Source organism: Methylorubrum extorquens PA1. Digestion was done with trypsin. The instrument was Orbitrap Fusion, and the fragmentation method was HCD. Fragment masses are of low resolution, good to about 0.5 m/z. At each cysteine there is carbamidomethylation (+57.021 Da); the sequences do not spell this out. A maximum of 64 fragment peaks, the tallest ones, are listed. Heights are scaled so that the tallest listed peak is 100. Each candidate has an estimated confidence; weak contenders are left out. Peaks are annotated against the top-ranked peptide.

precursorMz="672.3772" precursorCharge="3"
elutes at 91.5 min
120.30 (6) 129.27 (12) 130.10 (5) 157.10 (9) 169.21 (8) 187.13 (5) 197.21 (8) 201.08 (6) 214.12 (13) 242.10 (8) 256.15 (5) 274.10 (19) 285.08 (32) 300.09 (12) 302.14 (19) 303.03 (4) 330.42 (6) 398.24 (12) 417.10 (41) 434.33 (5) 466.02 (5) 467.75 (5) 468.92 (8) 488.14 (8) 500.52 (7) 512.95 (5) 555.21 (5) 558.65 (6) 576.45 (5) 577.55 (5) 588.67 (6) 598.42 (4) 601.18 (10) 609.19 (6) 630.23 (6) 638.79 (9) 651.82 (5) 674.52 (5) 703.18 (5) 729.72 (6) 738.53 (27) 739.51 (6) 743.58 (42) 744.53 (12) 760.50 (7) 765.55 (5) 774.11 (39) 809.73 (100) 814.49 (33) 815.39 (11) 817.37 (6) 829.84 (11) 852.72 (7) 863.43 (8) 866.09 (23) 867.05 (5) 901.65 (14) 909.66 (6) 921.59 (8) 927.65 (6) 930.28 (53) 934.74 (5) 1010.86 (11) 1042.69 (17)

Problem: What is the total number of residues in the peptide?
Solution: Its length is 19 residues.

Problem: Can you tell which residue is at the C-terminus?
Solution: Arginine (R).

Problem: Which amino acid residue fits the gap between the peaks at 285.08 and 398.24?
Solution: The gap is 113.16, which matches leucine or isoleucine (L/I), residue mass 113.08.

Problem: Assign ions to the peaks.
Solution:
638.79	y11^2
703.18	y12^2 +E
738.53	y13^2 +A
774.11	y14^2 +A
809.73	y15^2 +A
866.09	y16^2 +L
901.65	y17^2 +A
930.28	y18^2 +G
157.10	b1 +(+43.01)-L
214.12	b2 +G
285.08	b3 +A
398.24	b4 +L
129.27	a1

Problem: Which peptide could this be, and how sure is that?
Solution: (+43.01)-LGALAAAEVIEHIGARPQR [85%]

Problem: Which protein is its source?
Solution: Adenosine kinase (BK022_13395, A0A1S1P509), residues 307 to 325.

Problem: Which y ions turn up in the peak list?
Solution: y11, y12, y13, y14, y15, y16, y17 and y18.

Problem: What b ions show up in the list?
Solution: b1, b2, b3 and b4.

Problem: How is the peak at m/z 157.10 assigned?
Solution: The peak at m/z 157.10 belongs to b1, i.e. the first residue (L), charge 1+.